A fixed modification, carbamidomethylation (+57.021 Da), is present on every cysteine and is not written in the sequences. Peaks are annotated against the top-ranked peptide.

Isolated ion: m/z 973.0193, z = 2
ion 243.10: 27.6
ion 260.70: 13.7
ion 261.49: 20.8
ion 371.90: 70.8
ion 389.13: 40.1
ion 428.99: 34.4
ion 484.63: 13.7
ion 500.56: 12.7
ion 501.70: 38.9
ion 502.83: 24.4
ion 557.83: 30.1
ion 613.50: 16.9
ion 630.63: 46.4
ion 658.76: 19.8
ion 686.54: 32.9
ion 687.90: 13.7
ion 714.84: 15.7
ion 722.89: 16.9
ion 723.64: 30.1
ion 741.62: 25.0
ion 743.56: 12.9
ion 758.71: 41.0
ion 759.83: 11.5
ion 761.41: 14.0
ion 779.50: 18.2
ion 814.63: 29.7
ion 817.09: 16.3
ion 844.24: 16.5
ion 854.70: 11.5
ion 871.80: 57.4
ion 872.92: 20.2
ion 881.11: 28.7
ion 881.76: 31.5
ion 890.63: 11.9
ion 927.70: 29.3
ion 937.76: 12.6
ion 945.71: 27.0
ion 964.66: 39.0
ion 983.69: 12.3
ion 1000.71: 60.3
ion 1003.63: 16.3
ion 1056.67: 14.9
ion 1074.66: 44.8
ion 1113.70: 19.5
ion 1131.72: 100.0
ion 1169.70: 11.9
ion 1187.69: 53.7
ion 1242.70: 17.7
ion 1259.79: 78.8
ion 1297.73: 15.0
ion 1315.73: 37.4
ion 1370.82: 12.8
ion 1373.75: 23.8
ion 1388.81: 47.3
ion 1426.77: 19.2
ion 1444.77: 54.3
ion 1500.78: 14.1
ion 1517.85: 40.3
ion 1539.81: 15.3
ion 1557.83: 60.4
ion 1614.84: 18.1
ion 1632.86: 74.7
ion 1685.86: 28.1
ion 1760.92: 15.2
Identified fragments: y6 758.71, y7 871.80, y8 1000.71, y9 1131.72, y10 1259.79, y11 1388.81, y12 1517.85, y13 1632.86, y13 2+ 817.09, y14 1760.92, y14 2+ 881.11, y15 2+ 937.76, b6 686.54, b7 814.63, b8 945.71, b9 1074.66, b10 1187.69, b11 1315.73, b12 1444.77, b13 1557.83, b13 2+ 779.50, b14 1685.86, y5-NH3 613.50, y6-NH3 741.62, y7-NH3 854.70, y8-NH3 983.69, y9-H2O 1113.70, y10-NH3 1242.70, y11-H2O 1370.82, y12-NH3 1500.78, y13-H2O 1614.84, b9-H2O 1056.67, b10-H2O 1169.70, b11-H2O 1297.73, b12-H2O 1426.77, b13-H2O 1539.81, y5 or y10 2+ 630.63, y6 iso1 759.83, y7 iso1 872.92
Best candidate: ALKDEEKMEIQEIQLK - 0.50 or ALKDEEKMELQEIQLK - 0.50

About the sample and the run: Sample: Pogona vitticeps. Proteins were digested with trypsin. Analysis was carried out on Orbitrap Fusion Lumos. Fragment masses are of low resolution, good to about 0.5 m/z.